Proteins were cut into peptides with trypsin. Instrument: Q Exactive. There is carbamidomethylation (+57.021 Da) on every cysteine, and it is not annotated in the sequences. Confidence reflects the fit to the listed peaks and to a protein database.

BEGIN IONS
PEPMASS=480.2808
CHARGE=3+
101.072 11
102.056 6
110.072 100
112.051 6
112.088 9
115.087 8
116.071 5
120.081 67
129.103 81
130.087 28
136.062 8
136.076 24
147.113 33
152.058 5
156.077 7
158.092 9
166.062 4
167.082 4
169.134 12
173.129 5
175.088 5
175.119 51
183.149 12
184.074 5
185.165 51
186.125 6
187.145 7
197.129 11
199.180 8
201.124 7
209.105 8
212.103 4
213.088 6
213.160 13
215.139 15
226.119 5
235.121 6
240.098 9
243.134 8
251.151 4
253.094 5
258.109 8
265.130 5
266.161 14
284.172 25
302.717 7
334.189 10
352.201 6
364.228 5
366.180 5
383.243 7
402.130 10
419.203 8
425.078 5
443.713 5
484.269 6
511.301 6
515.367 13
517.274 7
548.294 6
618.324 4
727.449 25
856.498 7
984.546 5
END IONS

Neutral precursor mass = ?
Using (m/z − 1.00728) × 3, the mass is 1437.821 Da.

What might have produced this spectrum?
LVLEQEPDKLVR, probability 99%

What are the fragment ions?
m/z 101.07: immonium Q
m/z 102.06: immonium E
m/z 112.09: immonium R-NH3
m/z 158.09: y1-NH3
m/z 175.12: y1
m/z 185.17: a2
m/z 213.16: b2
m/z 364.23: y6(2+)
m/z 484.27: y8-NH3(2+)
m/z 515.37: y4
m/z 548.29: y9-H2O(2+)
m/z 727.45: y6
m/z 856.50: y7
m/z 984.55: y8

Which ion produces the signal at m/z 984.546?
m/z: 984.546 | Ion: y8 | Description: the last 8 residues (QEPDKLVR), charge 1+

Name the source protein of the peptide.
Pyruvate dehydrogenase X component (NCU00050, Q7RWS2), residues 414 to 425.

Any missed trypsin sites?
Yes: after K9 (1 in all).